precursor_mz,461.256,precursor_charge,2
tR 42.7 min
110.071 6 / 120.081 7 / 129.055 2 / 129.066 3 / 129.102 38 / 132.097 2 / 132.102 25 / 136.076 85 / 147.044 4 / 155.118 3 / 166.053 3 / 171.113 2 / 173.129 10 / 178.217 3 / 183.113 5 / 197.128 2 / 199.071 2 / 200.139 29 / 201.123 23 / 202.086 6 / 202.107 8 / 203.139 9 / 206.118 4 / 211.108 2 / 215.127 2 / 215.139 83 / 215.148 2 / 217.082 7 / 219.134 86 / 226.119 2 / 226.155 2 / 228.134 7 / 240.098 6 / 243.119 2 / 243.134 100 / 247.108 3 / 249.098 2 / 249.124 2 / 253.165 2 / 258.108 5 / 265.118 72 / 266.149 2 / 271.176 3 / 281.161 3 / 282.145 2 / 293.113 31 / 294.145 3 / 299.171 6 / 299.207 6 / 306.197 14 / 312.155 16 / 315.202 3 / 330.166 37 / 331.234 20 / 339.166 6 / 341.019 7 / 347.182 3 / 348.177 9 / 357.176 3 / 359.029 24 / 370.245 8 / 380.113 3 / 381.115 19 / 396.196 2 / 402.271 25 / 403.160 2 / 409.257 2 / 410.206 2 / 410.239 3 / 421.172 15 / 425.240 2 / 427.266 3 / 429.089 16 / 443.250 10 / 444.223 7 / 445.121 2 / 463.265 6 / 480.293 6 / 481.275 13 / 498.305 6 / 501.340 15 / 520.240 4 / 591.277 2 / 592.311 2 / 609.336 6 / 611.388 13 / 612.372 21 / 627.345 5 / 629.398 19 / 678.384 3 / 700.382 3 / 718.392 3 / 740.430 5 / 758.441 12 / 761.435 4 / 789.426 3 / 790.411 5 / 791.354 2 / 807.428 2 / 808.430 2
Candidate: YEQVAKAL - confident, 99%
Intensity explained: 35%; Backbone bonds with an ion: 7 of 7; From protein: Chloride intracellular channel protein 1 (CLIC1, O00299); Location: 233-240; Neutral mass: 920.497 Da; Residues the ladder does not order: none
Peaks accounted for:
| m/z | ion |
|---|---|
| 132.102 | y1 |
| 203.139 | y2 |
| 331.234 | y3 |
| 402.271 | y4 |
| 501.340 | y5 |
| 629.398 | y6 |
| 315.202 | y6^2 |
| 758.441 | y7 |
| 293.113 | b2 |
| 421.172 | b3 |
| 520.240 | b4 |
| 591.277 | b5 |
| 790.411 | b7 |
| 612.372 | y6-NH3 |
| 740.430 | y7-H2O |
| 403.160 | b3-H2O |
| 265.118 | a2 |
| 271.176 | internal-AKA |
| 299.171 | internal-QVA |
| 299.207 | internal-VAK |
| 339.166 | internal-EQV-H2O |
| 357.176 | internal-EQV |
| 370.245 | internal-VAKA |
| 427.266 | internal-QVAK |
| 136.076 | Imm-Y |

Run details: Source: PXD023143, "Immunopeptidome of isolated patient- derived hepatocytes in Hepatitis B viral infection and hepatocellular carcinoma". Source organism: Homo sapiens. Recorded for this sample: extract: HLA-I bound peptides (immunoprecipitation). Enzyme: none (no digestion step). Acquisition details: instrument Orbitrap Fusion Lumos, fragmentation HCD.